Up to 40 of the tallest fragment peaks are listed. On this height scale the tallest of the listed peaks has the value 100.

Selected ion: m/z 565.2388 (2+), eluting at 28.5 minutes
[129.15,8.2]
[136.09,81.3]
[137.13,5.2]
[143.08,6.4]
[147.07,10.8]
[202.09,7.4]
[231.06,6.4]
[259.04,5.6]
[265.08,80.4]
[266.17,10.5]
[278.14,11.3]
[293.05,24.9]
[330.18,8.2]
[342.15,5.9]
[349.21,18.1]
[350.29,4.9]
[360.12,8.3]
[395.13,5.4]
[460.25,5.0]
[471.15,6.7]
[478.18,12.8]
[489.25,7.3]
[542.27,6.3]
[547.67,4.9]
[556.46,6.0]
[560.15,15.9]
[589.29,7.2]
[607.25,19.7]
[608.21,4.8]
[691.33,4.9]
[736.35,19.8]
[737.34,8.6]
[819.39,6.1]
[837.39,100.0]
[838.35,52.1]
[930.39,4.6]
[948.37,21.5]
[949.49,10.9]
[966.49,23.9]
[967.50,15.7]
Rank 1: YETEEEAMK (0.99)
Chemical formula: C47H72N10O20S
Theoretical neutral mass: 1128.4645 Da
Error: -1.3 ppm
Bond coverage: 8 of 8
Measured neutral mass: 1128.463 Da
Annotated peaks: [(129.15, "y1-H2O"), (147.07, "y1"), (265.08, "a2"), (278.14, "y2"), (293.05, "b2"), (349.21, "y3"), (350.29, "y3 13C"), (460.25, "y4-H2O"), (478.18, "y4"), (556.46, "p-H2O++"), (589.29, "y5-H2O"), (607.25, "y5"), (608.21, "y5 13C"), (736.35, "y6"), (737.34, "y6 13C"), (819.39, "y7-H2O"), (837.39, "y7"), (838.35, "y7 13C"), (948.37, "y8-H2O"), (949.49, "y8-H2O 13C"), (966.49, "y8"), (967.50, "y8 13C")]

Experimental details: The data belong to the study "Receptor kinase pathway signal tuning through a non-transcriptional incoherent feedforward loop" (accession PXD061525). The sample was obtained from Arabidopsis thaliana. Sample conditions: treatment: CLE45 peptide; material: roots; dose: 20 nM; time: 3 h treatment; extract: anti-GFP immunoprecipitate, gel lane 15-250 kDa. For digestion, trypsin was used. The mass spectrometer was Orbitrap Fusion. The fragment scans are low resolution (about ±0.5 m/z).